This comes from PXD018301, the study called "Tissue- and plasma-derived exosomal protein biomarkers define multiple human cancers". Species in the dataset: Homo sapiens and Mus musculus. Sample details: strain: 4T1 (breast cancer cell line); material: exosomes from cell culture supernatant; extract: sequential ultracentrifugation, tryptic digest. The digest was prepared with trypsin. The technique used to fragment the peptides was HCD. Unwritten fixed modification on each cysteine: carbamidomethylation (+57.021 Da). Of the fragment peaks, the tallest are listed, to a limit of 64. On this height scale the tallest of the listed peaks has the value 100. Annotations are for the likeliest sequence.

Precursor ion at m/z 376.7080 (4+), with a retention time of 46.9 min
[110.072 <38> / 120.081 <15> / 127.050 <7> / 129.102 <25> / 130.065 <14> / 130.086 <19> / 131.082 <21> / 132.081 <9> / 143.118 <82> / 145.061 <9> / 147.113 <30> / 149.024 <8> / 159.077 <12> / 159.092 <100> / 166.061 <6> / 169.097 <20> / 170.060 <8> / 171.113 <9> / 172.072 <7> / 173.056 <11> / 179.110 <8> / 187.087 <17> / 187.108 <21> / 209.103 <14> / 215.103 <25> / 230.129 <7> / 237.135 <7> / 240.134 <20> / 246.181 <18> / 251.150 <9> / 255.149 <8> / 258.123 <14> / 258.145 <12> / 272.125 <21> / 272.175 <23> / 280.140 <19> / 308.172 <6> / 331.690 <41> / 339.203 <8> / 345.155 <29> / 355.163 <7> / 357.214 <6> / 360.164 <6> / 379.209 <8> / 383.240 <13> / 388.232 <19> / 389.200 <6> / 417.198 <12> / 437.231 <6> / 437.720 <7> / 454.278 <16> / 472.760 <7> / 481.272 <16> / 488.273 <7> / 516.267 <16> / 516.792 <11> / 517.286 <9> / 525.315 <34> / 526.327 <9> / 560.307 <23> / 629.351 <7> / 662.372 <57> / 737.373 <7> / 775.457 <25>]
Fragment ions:
147.113	y1
246.181	y2
383.240	y3
454.278	y4
525.315	y5
662.372	y6
331.690	y6++
775.457	y7
388.232	y7++
481.272	y8++
516.792	y9++
560.307	y10++
215.103	b2
272.125	b3
129.102	y1-H2O
130.086	y1-NH3
472.760	y8-NH3++
187.108	a2
131.082	SA-CO internal
143.118	GI-CO internal
145.061	DG-CO internal
159.077	SA internal
171.113	GI internal
173.056	DG internal
209.103	HA internal
230.129	AW-CO internal
237.135	HV internal
240.134	GIS-H2O internal
251.150	IH internal
258.123	AW internal
258.145	GIS internal
280.140	HAA internal
308.172	AHV internal
345.155	SAW internal
379.209	AAHV internal
417.198	HAAH internal
437.231	WIH internal
110.072	immonium H
159.092	immonium W
Call: VDGISAWIHAAHVK
P(correct): 99%
PTMs: none | Chemical formula: C69H106N20O18 | Precursor mass error: +2.3 ppm | Bonds covered: 12 of 13 | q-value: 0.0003 | Order not fixed by the main ion series: V1-D2